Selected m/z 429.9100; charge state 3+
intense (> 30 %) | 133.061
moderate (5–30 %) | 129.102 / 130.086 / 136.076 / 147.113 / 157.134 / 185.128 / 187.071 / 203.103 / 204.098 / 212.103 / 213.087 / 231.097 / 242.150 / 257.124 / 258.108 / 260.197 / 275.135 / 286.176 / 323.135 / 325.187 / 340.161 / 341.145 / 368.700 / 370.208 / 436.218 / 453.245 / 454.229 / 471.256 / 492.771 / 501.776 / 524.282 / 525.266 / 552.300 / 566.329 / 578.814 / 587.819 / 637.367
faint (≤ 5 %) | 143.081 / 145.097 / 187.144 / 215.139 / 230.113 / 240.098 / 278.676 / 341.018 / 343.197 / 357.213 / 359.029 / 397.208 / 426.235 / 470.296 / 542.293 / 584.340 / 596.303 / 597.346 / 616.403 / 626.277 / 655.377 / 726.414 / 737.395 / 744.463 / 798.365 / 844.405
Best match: IATEEQKEVIK
Probability: 99%
PTMs: none; Chemical formula: C56H98N14O20; Precursor error: -0.0 ppm; Bonds covered: 7 of 10; Source protein: Uncharacterized protein (CHLRE_03g207700v5, A8IX41); Location: 285-295; Measured neutral mass: 1286.708 Da; Stretches of unproven order: K7-V9
Peak labels:
mz,ion
147.113,y1
260.197,y2
616.403,y5
744.463,y6
501.776,y8^2+
552.300,y9^2+
587.819,y10^2+
185.128,b2
286.176,b3
129.102,y1-H2O
130.086,y1-NH3
470.296,y4-H2O
492.771,y8-H2O^2+
578.814,y10-H2O^2+
397.208,b4-H2O
157.134,a2
357.213,internal KEV

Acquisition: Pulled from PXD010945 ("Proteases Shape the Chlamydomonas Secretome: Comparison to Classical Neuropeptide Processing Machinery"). Taxonomy: Chlamydomonas reinhardtii. The sample: material: soluble secretome of mating gametes; extract: SDS-PAGE gel slice, tryptic digest. For digestion, trypsin was used. Instrument of acquisition: Orbitrap Fusion.